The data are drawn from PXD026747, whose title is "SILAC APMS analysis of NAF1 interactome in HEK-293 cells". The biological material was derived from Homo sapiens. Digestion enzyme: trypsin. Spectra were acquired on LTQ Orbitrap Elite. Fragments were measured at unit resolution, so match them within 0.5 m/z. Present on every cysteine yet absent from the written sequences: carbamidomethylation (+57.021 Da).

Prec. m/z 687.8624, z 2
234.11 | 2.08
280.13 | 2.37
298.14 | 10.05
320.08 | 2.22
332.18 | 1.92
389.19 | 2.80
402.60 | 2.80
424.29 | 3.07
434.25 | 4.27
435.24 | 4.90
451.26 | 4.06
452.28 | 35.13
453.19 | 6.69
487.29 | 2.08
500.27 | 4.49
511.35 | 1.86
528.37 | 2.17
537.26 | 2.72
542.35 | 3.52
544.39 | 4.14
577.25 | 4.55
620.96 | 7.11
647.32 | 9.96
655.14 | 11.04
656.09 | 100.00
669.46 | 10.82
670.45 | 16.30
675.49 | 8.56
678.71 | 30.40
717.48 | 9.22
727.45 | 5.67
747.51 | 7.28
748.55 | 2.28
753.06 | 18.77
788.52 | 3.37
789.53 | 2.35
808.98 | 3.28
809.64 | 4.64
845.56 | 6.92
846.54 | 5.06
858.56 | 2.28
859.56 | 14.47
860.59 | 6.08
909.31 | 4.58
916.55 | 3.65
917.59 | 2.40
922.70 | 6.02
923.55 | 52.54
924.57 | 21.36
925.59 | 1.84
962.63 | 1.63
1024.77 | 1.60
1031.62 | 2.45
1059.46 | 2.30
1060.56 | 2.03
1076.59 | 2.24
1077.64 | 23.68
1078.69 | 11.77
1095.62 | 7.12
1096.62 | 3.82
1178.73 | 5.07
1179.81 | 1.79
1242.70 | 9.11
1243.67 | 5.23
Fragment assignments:
| m/z | ion |
|---|---|
| 298.14 | y2 |
| 424.29 | a4 |
| 434.25 | b4-18 |
| 435.24 | b4-17 |
| 452.28 | b4 |
| 453.19 | b4+i |
| 500.27 | y4 |
| 678.71 | prec-18^2 |
| 727.45 | y6 |
| 747.51 | b7 |
| 748.55 | b7+i |
| 858.56 | b8-17 |
| 923.55 | y8 |
| 924.57 | y8+i |
| 962.63 | b9 |
| 1077.64 | b10 |
| 1078.69 | b10+i |
| 1095.62 | y10 |
| 1096.62 | y10+i |
| 1242.70 | y11 |
| 1243.67 | y11+i |
Likeliest peptide: K[Label:2H(4)]FGDPVVQSDM[Oxidation]K[Label:2H(4)] - 0.99
Modifications: a SILAC label on K1, oxidation on M11 and a SILAC label on K12
Theoretical neutral mass: 1373.7101 Da
Precursor mass error: +0.1 ppm
Backbone bonds with an ion: 8 of 11
Taxon: Homo sapiens